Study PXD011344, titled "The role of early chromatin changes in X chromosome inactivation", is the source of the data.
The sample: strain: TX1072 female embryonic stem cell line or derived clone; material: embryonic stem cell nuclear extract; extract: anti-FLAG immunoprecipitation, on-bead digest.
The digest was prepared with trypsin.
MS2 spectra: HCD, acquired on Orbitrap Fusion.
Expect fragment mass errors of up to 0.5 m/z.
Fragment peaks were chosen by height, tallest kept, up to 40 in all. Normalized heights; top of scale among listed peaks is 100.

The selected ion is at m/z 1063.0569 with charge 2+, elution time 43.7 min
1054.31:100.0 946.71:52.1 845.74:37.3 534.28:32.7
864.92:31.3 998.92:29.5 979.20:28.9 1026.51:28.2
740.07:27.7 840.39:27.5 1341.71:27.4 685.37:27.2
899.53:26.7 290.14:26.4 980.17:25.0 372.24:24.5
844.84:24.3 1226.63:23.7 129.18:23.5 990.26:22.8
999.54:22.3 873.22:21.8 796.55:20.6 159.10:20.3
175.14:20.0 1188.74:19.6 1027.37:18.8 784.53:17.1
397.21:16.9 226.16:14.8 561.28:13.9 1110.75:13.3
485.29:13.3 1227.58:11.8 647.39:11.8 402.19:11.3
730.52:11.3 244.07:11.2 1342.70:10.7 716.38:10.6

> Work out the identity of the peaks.
y3 +YSK (397.21); y4 +H (534.28); y5 +L (647.39); y9 (1026.51); y11 +SL (1226.63); y12 +D (1341.71); y19++ (998.92); b4 (372.24); b5 +L (485.29); b7 +SL (685.37); b8 +V (784.53); b9 +D (899.53); b15++ (740.07); b16++ +L (796.55); b17++ +H (864.92); b18++ +Y (946.71); y1-H2O (129.18); y10-H2O++ (561.28); b19++ or y19-H2O++ (990.26); p-H2O++ (1054.31); y9 isotope (1027.37); y11 isotope (1227.58); y12 isotope (1342.70)

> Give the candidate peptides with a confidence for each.
KGADLSLVDSLGHNALHYSK [99%]

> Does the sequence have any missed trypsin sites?
1 left uncut: after K1.

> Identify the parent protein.
Ankycorbin (Rai14, Q9EP71), residues 207 to 226.

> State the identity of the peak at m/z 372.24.
m/z 372.24 is labelled b4, which refers to the first 4 residues (KGAD), charge 1+.